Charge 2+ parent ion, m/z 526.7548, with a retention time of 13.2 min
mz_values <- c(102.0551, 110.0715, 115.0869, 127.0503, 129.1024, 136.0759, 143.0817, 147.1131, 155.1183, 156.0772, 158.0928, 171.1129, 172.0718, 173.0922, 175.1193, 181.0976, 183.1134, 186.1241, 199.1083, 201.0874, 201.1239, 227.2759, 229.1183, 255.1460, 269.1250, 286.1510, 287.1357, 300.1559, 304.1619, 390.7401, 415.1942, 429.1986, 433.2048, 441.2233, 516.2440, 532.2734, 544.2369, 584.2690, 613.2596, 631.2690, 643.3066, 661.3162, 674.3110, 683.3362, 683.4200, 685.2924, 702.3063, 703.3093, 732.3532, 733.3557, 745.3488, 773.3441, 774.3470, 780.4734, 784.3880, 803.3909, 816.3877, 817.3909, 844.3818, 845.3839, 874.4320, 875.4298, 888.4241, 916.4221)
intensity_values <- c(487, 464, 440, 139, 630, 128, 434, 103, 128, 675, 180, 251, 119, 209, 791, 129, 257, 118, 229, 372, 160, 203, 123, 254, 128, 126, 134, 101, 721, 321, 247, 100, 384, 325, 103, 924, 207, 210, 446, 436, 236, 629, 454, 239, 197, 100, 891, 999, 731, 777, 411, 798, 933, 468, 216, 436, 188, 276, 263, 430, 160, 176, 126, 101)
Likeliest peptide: GNPTVEAEVH [probable]
Modifications: none
Elemental formula: C44H69N13O17
Mass error: +1.5 ppm
Bonds covered: 6 of 9
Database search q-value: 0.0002
Neutral mass: 1051.495 Da
Cleavage: one end was not made by the enzyme
Identified fragments:
156.0772,y1
102.0551,imm. E
110.0715,imm. H
441.2233,y8++
255.1460,y2
683.3362,y6
784.3880,y7
584.2690,y5
269.1250,b3
172.0718,b2

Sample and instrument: The digestion used trypsin. Fragmentation was carried out by HCD.